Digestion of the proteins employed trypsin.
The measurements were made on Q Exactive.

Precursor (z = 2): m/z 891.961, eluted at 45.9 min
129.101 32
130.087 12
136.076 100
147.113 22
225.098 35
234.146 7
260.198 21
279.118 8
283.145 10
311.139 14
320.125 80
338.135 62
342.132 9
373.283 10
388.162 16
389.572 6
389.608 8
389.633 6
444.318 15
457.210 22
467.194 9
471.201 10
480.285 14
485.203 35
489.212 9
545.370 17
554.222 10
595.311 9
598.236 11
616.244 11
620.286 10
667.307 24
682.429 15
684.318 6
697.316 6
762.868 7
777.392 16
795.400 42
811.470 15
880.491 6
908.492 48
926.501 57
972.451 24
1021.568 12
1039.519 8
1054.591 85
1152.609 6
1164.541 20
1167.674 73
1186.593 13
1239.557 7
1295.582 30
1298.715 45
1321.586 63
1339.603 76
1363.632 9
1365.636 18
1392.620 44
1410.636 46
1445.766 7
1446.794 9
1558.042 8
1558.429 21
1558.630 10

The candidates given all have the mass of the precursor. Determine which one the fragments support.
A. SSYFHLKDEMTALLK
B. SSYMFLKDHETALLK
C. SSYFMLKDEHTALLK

Answer: C
Compare the matched b and y ions: 11 for A, 15 for B and 17 for C.

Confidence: 0.99
Ion assignments:
129.101  y1-H2O
130.087  y1-NH3
136.076  Imm-Y
147.113  y1
260.198  y2
279.118  internal FM
283.145  internal YF-CO
311.139  internal YF
320.125  b3-H2O
338.135  b3
373.283  y3
444.318  y4
457.210  a4
467.194  b4-H2O
485.203  b4
545.370  y5
598.236  b5-H2O
616.244  b5
682.429  y6
697.316  b12-NH3 2+
811.470  y7
908.492  y8-H2O
926.501  y8
972.451  b8
1054.591  y9
1167.674  y10
1298.715  y11
1321.586  b11-H2O
1339.603  b11
1392.620  b12-H2O
1410.636  b12